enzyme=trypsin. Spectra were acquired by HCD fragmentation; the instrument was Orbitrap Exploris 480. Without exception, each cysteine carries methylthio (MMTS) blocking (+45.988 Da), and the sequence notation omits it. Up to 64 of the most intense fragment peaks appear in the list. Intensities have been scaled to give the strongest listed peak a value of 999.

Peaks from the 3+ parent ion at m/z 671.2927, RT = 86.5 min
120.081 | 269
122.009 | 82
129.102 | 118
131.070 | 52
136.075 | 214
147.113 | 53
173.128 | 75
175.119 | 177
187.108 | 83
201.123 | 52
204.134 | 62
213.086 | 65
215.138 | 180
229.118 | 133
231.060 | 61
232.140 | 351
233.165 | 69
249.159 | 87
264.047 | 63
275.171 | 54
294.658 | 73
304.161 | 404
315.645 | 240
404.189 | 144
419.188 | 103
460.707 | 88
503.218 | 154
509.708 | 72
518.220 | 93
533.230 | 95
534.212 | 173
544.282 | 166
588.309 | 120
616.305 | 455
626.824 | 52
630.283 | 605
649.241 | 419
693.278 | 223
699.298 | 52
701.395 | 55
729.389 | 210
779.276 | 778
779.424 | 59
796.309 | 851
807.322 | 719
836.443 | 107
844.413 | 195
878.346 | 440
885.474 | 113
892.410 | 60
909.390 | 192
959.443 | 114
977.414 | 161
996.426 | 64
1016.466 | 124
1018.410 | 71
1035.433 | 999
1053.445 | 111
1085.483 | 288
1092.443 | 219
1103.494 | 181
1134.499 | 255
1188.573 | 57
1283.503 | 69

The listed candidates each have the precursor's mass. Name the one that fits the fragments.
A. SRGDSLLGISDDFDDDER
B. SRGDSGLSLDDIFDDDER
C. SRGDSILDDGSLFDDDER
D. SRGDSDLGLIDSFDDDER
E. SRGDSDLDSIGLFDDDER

Best fit: C
Count the b and y ions that match: 10 for A, 9 for B, 17 for C, 7 for D and 9 for E.

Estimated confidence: 0.90
Fragment matches: 175.12: y_1 +R; 304.16: y_2 +E; 419.19: y_3 +D; 534.21: y_4 +D; 649.24: y_5 +D; 796.31: y_6 +F; 909.39: y_7 +L; 996.43: y_8 +S; 1053.45: y_9 +G; 1283.50: y_11 +DD; 503.22: b_5; 616.31: b_6 +I; 729.39: b_7 +L; 844.41: b_8 +D; 959.44: b_9 +D; 1016.47: b_10 +G; 1103.49: b_11 +S; 779.28: y_6-17; 1035.43: y_9-18; 518.22: y_9-18^2; 1085.48: b_11-18; 588.31: a_6; 701.40: a_7; 173.13: int. SI-28; 201.12: int. SI; 229.12: int. LD; 231.06: int. DD; 120.08: immonium F